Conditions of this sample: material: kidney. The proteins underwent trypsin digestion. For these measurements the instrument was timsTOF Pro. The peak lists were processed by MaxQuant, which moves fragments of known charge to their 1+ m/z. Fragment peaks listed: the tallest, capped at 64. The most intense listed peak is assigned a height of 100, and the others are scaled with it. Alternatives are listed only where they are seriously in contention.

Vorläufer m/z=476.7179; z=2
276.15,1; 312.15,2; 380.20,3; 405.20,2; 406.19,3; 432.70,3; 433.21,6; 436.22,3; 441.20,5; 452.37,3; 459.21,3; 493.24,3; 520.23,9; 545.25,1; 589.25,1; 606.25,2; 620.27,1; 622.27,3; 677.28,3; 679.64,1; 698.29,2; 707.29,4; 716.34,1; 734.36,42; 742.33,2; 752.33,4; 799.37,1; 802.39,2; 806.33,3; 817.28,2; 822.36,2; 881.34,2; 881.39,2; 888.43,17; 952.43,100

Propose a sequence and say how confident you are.
  AM[+15.9949]K[+86.0368]DEEK 90%

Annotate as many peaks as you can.
276.15 is y2, 405.20 is y3, 520.23 is y4, 734.36 is y5, 881.39 is y6, 441.20 is y6++, 433.21 is b3, 677.28 is b5, 806.33 is b6, 716.34 is y5-H2O, 952.43 is precursor

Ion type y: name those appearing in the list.
y2, y3, y4, y5 and y6.

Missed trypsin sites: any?
Missed cleavages: none.

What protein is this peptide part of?
Tropomyosin beta chain (Tpm2, P58774), residues 134 to 140; number of other genes with the same peptide: 1.